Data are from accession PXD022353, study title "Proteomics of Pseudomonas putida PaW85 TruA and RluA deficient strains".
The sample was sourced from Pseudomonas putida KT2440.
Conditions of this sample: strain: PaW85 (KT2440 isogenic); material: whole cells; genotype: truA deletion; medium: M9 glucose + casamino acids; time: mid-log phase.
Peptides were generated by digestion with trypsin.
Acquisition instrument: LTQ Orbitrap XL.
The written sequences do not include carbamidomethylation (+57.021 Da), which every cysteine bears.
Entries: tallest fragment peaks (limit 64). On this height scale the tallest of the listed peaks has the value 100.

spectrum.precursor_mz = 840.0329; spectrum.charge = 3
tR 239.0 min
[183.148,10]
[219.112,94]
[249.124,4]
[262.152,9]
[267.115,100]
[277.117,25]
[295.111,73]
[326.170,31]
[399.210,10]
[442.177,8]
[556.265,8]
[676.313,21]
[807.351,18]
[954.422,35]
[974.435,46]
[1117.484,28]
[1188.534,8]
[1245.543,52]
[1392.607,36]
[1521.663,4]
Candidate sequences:
  YMFEPLDTEFGAYFMNYHSR, secure, 99%
Precursor error: -0.0 ppm | Matched intensity: 82% | Backbone bonds with an ion: 13 of 19 | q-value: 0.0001 | Taxon: Pseudomonas putida | Residues whose order the peaks leave open: Y1-M2, P5-T8, N16-Y17, S19-R20
Fragment matches:
a2 267.115
b2 295.111
y10 1245.543
y16 2+ 974.435
y11 1392.607
y7 954.422
internal PLD 326.170
y8 1117.484
internal FE 277.117
y5 676.313
y6 807.351
y3 399.210
y2 262.152
b3 442.177
y9 1188.534
internal FE-CO 249.124
y12 1521.663